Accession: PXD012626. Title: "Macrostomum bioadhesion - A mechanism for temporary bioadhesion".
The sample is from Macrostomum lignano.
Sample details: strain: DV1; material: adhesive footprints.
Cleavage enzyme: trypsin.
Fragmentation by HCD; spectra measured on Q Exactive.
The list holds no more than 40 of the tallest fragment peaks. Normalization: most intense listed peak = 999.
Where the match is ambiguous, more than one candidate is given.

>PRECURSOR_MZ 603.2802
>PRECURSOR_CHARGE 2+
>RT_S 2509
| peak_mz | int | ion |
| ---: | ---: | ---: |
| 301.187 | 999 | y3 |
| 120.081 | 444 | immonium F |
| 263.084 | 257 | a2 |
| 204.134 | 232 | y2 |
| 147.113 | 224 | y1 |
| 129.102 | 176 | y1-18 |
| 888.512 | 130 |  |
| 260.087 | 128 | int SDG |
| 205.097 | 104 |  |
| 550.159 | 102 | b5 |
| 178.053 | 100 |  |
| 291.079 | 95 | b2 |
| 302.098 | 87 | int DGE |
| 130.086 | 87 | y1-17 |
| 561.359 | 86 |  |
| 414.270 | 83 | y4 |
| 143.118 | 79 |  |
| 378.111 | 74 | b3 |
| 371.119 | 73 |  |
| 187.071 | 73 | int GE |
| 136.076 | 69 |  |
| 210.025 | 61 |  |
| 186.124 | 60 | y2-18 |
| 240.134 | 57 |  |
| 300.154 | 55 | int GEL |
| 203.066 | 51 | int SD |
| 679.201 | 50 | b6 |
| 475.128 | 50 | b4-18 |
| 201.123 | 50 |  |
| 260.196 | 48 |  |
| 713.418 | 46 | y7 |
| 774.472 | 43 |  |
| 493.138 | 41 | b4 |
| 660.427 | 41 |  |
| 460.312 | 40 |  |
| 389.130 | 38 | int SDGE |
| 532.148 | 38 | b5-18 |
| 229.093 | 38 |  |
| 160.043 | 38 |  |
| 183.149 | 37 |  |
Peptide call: C[+39.9949]FSDGELLPGK (likely)